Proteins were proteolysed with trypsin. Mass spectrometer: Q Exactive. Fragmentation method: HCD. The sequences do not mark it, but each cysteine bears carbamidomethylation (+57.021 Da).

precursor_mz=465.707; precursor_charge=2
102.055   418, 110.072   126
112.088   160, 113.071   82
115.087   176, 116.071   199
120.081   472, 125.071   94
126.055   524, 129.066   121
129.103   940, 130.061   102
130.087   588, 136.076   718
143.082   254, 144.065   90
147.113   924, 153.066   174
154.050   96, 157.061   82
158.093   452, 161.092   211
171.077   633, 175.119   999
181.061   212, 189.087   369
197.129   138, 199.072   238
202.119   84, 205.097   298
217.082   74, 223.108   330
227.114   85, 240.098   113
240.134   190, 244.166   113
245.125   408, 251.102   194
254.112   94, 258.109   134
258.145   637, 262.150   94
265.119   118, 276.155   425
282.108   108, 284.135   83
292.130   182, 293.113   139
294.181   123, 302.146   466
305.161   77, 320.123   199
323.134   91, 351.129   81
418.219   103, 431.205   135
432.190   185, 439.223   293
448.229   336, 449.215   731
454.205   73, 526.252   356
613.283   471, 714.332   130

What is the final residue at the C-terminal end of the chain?
It is lysine (K).

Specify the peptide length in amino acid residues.
Residue count: 8.

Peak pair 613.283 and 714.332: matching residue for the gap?
Here the gap is 101.049, a match for threonine (T) with its residue mass of 101.048.

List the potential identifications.
* ESTSSYEK: confident, 99%

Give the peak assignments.
m/z 147.113: y1 +K
m/z 276.155: y2 +E
m/z 439.223: y3 +Y
m/z 526.252: y4 +S
m/z 613.283: y5 +S
m/z 714.332: y6 +T
m/z 217.082: b2 +ES
m/z 129.103: y1-H2O
m/z 130.087: y1-NH3
m/z 258.145: y2-H2O
m/z 199.072: b2-H2O
m/z 102.055: a1
m/z 189.087: a2
m/z 136.076: imm(Y)

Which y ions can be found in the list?
y1, y2, y3, y4, y5 and y6.

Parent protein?
60 kDa heat shock protein homolog 2, mitochondrial (Hsp60C, Q9VMN5), residues 380 to 387.

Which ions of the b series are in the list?
b2.

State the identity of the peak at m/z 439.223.
m/z 439.223: y3, the last 3 residues (YEK), charge 1+.